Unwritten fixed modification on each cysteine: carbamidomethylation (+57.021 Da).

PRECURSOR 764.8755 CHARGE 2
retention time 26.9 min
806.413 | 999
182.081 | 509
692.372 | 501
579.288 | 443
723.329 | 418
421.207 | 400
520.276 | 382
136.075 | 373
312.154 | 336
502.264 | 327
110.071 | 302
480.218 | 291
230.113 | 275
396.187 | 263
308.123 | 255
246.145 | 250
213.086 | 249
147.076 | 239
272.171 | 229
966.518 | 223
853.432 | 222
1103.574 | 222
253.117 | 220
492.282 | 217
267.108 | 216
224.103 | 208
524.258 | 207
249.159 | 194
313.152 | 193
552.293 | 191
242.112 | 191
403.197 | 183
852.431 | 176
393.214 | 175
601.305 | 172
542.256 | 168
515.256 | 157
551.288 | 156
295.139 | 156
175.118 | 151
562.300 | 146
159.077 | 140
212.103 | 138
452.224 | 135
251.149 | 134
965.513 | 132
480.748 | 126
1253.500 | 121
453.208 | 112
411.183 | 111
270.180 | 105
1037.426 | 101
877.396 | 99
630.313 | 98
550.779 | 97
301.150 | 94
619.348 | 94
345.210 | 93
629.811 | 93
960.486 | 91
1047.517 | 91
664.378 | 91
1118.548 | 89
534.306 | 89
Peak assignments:
immonium H 110.071
immonium Y 136.075
internal SA 159.077
y(1) 182.081
internal NP 212.103
internal PGS-H2O 224.103
internal ATG 230.113
internal PGS 242.112
y(2) 253.117
b(2) 267.108
internal ATGA 301.150
internal PGSA 313.152
y(4) 411.183
a(5) 452.224
b(5) 480.218
b(10) 2+ 480.748
b(11)-H2O 2+ 515.256
b(11) 2+ 524.258
b(12)-H2O 2+ 550.779
a(6) 551.288
b(6) 579.288
b(13)-H2O 2+ 601.305
b(14)-H2O 2+ 629.811
b(14)-H2O 2+ 13C 630.313
a(7) 664.378
b(7) 692.372
y(8) 723.329
b(8) 806.413
b(10) 960.486
b(11) 1047.517
b(12) 1118.548
Plausible peptides:
#1 HEGGVVINPGSATGAY (99%)
Chemical formula: C66H101N19O23 | Cleavages seen: 10 of 15 | Source protein: Vacuolar protein sorting-associated protein 29 (VPS29, Q9STT2) | Protein positions: 125-140 | Termini: one end was not made by the enzyme | Order not fixed by the main ion series: H1-E2, G3-V5, P9-G10, T13-G14

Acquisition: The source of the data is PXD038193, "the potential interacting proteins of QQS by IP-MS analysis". The sample analysed here came from Arabidopsis thaliana. Recorded for this sample: material: anthers; time: flower stage 12-15; genotype: QQS overexpression (35S:QQS-Flag); extract: anti-FLAG immunoprecipitation. For digestion, trypsin was used. Spectra were acquired by HCD fragmentation; the instrument was LTQ.